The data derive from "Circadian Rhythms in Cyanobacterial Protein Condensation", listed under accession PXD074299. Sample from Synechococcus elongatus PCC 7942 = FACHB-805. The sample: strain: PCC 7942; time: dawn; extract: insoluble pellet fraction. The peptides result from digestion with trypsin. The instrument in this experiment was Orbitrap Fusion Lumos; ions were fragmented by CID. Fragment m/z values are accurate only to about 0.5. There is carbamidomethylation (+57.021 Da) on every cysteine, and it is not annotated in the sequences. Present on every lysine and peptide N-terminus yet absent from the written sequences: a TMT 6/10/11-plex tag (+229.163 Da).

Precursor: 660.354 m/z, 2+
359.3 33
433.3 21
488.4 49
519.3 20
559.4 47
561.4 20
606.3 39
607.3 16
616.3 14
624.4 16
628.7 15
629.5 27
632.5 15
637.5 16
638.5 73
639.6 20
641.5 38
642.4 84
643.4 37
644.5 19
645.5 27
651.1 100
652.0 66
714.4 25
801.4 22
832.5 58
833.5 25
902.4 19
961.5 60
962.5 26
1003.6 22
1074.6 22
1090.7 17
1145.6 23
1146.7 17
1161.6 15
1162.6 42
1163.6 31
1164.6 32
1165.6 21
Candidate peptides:
- STTSPEELAR 99%
Modifications: only the fixed ones; Formula: C52[13C]4H95N14[15N]O21; Calculated monoisotopic mass: 1318.6931 Da; Bonds covered: 8 of 9; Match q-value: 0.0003; Order taken from the database: P5-E6
What each peak is: 359.3: y(3), 488.4: y(4), 714.4: y(6), 801.4: y(7), 902.4: y(8), 1003.6: y(9), 519.3: b(3), 606.3: b(4), 832.5: b(6), 961.5: b(7), 1074.6: b(8), 1145.6: b(9), 651.1: precursor-18^2, 607.3: b(4) isotope, 833.5: b(6) isotope, 962.5: b(7) isotope, 1146.7: b(9) isotope